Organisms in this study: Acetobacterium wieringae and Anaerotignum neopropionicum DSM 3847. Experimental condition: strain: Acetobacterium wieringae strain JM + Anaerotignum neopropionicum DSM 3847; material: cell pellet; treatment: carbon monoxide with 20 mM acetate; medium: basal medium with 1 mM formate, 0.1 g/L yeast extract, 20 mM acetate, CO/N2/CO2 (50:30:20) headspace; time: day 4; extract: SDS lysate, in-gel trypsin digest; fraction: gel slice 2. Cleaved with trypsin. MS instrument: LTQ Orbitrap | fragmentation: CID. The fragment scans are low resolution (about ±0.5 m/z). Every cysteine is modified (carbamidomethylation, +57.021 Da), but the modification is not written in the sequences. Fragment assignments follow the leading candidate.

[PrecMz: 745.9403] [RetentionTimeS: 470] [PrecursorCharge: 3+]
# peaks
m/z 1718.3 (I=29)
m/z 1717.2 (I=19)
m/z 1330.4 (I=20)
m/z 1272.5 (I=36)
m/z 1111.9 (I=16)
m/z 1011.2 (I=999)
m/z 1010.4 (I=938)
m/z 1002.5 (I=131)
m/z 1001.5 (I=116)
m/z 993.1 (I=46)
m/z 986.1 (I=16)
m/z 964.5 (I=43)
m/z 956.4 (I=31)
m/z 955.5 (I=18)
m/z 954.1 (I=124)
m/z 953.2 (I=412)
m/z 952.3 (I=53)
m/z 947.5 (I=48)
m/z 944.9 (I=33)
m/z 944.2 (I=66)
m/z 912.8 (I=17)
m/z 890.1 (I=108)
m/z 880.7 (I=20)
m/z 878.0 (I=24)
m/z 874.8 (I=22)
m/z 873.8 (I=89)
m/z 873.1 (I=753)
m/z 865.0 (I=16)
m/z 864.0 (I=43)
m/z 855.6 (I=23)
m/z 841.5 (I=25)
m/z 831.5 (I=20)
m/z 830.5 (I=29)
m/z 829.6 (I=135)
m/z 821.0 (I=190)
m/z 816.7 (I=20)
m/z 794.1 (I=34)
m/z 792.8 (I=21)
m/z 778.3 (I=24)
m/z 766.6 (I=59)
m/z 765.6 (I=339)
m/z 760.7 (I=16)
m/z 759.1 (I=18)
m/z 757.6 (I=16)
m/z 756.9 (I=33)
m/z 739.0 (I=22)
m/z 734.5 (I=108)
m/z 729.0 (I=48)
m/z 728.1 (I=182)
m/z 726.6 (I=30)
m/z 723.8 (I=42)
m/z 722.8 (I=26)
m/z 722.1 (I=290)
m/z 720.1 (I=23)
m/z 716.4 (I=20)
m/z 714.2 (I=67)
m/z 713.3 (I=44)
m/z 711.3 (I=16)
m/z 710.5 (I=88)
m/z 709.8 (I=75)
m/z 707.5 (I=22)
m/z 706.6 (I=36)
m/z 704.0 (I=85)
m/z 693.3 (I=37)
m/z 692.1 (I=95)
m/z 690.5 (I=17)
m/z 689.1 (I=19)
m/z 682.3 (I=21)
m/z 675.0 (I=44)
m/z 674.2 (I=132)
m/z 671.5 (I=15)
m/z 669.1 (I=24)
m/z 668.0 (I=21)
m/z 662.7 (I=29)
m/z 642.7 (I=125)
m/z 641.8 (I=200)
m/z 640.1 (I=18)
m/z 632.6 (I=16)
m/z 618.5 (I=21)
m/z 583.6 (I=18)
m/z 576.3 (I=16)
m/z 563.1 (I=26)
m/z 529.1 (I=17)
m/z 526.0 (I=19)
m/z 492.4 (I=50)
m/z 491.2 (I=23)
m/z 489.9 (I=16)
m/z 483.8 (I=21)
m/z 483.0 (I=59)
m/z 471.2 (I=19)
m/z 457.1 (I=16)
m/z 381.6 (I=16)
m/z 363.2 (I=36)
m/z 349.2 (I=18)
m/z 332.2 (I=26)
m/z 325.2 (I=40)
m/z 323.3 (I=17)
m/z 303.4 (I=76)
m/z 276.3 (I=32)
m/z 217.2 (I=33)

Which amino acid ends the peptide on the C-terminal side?
Lysine (K)

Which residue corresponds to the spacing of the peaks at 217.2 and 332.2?
Between the peaks lies a gap of 115.0, matching aspartate (D), for which the residue mass is 115.0.

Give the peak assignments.
325.2  y5++
778.3  y6+ +E
964.5  y8+ +GE
641.8  y11++ +GTC
722.1  y12++ +C
765.6  y13++ +S
829.6  y14++ +Q
873.1  y15++ +S
953.2  y16++ +C
1010.4  y17++ +D
674.2  y17+++
217.2  b2+ +SE
332.2  b3+ +D
1011.2  b9+
1272.5  b11+ +TC
890.1  y7-NH3+
1001.5  y17-H2O++

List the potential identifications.
SEDCSQSCGTCGEECADRK (99%)

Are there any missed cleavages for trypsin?
1 in total, after R18.

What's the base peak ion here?
That's b9+ at m/z 1011.2, in other words the first 9 residues (SEDCSQSCG), charge 1+.

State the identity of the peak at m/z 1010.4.
The peak at m/z 1010.4 comes from y17++, that is, the last 17 residues (DCSQSCGTCGEECADRK), charge 2+.